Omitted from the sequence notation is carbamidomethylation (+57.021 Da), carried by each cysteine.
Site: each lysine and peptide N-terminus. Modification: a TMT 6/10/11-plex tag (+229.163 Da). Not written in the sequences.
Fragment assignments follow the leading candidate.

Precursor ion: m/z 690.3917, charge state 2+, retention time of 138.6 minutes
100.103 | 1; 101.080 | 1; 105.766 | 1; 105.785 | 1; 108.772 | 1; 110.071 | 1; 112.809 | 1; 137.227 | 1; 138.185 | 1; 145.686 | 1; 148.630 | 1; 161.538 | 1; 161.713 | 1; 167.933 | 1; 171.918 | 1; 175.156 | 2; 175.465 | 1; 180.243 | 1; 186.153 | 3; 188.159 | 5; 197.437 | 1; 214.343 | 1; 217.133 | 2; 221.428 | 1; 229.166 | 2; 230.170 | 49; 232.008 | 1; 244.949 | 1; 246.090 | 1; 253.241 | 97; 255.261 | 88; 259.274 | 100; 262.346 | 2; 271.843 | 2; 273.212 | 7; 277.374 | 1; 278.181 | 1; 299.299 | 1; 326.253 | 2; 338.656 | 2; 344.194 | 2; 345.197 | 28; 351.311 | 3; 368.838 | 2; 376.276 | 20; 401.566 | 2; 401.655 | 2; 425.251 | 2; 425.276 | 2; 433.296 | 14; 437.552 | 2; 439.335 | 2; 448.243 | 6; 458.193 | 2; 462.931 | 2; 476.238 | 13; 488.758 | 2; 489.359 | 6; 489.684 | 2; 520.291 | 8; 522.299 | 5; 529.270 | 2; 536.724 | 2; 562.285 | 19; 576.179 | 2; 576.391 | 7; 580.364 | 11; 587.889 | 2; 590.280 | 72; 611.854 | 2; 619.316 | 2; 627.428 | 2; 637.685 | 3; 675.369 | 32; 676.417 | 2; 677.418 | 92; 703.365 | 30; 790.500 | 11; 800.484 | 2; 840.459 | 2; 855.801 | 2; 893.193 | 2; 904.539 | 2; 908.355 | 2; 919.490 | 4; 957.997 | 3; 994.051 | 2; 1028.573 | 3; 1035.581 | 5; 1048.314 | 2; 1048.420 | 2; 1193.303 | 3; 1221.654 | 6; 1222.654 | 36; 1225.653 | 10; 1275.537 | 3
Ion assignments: 376.276 -> y1 +K; 433.296 -> y2 +G; 580.364 -> y3 +F; 677.418 -> y4 +P; 790.500 -> y5 +L; 904.539 -> y6 +N; 1035.581 -> y7 +M; 345.197 -> b1 +D; 476.238 -> b2 +M; 590.280 -> b3 +N; 703.365 -> b4 +L; 448.243 -> a2; 562.285 -> a3; 675.369 -> a4; 230.170 -> tag ion
Likeliest peptide: DMNLPFGK
Assignment confidence: 99%
Close rivals: none close
Modifications: only the fixed ones
Molecular formula: C57[13C]8H104N12[15N]2O16S
Intensity explained: 45%
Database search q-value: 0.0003
Protein: Uncharacterized protein (MGAL_10B005637, A0A8B6FYG0)
Location: 865-872
Protein's organism: Mytilus galloprovincialis
Order taken from the database: none

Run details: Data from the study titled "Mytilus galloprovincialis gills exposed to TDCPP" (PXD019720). Sample organism: Mytilus galloprovincialis. Experimental condition: run type: fraction series; material: gills; mixed conditions: control, solvent control (acetone) and TDCPP 10 µg/L at 7 and 28 days; extract: high pH reversed-phase peptide fraction; fraction: fraction 6. Proteins were cut into peptides with trypsin. Acquired on LTQ Orbitrap Elite.